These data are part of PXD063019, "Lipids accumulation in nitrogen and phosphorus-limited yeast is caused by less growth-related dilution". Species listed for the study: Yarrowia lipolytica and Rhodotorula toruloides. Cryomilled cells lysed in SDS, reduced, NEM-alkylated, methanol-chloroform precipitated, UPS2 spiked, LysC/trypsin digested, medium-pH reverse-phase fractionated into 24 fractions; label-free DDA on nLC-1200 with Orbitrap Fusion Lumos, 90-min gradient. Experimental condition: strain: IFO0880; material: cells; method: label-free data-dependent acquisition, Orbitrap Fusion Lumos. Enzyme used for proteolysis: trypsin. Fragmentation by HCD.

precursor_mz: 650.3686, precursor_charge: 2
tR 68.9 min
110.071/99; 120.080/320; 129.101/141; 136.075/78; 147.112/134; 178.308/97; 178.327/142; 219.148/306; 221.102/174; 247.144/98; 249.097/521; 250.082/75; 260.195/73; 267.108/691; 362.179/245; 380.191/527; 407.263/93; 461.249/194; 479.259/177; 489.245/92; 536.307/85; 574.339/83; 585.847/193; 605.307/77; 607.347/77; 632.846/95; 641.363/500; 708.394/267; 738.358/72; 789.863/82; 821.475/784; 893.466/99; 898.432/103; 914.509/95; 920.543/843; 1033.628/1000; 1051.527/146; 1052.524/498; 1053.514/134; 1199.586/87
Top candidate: EHLVLTAEFLK [99%]
Calculated monoisotopic mass: 1298.7234 Da
Share of listed intensity explained: 74%
Bonds covered: 10 of 10
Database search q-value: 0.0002
Residues the ladder does not order: none
Identified fragments: 110.071 [imm. H], 120.080 [imm. F], 129.101 [y1-H2O], 147.112 [y1], 249.097 [b2-H2O], 260.195 [y2], 267.108 [b2], 362.179 [b3-H2O], 380.191 [b3], 407.263 [y3], 461.249 [b4-H2O], 479.259 [b4], 536.307 [y4], 574.339 [b5-H2O], 585.847 [y10++], 607.347 [y5], 641.363 [p-H2O++], 708.394 [y6], 821.475 [y7], 893.466 [b8], 920.543 [y8], 1033.628 [y9]